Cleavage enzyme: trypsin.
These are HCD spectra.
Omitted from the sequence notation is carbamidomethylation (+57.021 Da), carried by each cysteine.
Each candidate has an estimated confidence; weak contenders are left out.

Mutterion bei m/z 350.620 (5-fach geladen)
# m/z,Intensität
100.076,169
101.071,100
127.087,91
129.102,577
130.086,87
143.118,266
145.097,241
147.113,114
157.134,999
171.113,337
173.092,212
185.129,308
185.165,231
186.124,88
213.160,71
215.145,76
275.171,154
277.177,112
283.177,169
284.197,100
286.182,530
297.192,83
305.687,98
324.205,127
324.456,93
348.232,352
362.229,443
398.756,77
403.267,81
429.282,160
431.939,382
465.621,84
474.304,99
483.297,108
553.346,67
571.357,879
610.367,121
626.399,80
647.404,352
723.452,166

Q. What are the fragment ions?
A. y1 147.113, y3 275.171, y4 403.267, y5 474.304, y6 571.357, y6^2 286.182, y14^2 647.404, y14^3 431.939, y15^3 465.621, b2 185.129, b3 284.197, y1-18 129.102, y1-17 130.086, a2 157.134, int. VA-28 143.118, int. AT-28 145.097, int. VA 171.113, int. AT 173.092, int. LV-28 185.165, int. GK 186.124, int. LV 213.160, int. PGK 283.177, int. PAK 297.192

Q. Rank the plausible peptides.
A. ALVATPGKKGAAIPAKGAK
Match confidence: secure

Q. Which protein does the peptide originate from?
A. Nucleolin (NCL, P19338), residues 117 to 135.

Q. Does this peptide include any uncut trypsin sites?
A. It contains 3, located after K8, K9 and K16.

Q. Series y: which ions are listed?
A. y1, y3, y4, y5, y6, y14 and y15.

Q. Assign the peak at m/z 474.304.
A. That peak, m/z 474.304, is y5: the last 5 residues (AKGAK), charge 1+.